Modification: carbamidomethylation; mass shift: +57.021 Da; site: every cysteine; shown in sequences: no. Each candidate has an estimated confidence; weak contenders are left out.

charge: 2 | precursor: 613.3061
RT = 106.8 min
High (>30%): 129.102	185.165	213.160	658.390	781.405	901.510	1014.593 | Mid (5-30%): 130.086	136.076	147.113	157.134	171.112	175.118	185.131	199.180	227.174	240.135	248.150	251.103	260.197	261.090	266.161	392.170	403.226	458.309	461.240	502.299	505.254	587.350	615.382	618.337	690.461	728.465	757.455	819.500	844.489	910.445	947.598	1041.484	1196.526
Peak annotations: Imm-Y 136.08 | a2 157.13 | y1 175.12 | b2 185.13 | y3 392.17 | y4 505.25 | y5 618.34 | y6 781.41 | y7 910.45 | y8 1041.48
Sequence: ALMEYLLCGR (secure, 99%)
Modified residues: only the fixed ones | Elemental formula: C53H88N14O15S2 | Theoretical neutral mass: 1224.5995 Da | Precursor error: -1.5 ppm | Neutral mass: 1224.598 Da
Probable second peptide in the scan: LVLGSVAEAVIR (2+), giving b2 213.16 | y4 458.31 | y5 587.35 | y6 658.39 | y7 757.46 | y8 844.49 | y9 901.51 | y10 1014.59

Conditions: The sample is from Cupriavidus metallidurans CH34. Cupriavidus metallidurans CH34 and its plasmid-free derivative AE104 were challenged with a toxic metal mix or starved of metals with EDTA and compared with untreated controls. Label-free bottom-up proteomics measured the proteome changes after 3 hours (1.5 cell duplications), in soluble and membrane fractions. Proteins were digested with trypsin. The instrument was Orbitrap Exploris 480, and the fragmentation method was HCD.